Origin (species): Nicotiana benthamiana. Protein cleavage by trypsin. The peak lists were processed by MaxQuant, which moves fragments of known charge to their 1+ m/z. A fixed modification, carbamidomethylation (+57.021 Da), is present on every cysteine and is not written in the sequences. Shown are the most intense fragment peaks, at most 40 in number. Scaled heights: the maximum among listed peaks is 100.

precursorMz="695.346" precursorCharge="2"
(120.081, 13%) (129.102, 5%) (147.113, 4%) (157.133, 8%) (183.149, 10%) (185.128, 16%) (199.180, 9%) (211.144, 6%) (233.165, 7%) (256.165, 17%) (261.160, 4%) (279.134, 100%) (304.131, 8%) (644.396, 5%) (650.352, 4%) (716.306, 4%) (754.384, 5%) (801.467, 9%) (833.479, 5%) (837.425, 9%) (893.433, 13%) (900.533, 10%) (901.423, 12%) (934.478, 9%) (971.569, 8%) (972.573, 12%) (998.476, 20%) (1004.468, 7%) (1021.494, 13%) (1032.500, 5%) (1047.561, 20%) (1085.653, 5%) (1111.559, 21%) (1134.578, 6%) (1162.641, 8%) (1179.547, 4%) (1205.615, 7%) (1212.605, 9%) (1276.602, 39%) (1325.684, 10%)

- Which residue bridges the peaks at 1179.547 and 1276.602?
  Taking the difference yields 97.055, in agreement with proline (P), residue mass 97.053.

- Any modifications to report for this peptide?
  Yes (oxidation on M3).

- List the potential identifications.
  #1 LPM(ox)GWDGKPIPY (fairly high)
#2 LPMGW(ox)DGKPIPY (very low)
Localization is not certain.

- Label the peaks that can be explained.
  a2+ = 183.149, b2+ = 211.144, y2+ = 279.134, b6+ = 716.306, b8-CH4SO+ = 837.425, b8+ = 901.423, b9-CH4SO+ = 934.478, b9+ = 998.476, b10-CH4SO+ = 1047.561, b10+ = 1111.559, y10+ = 1179.547, y11-CH4SO+ = 1212.605, y11+ = 1276.602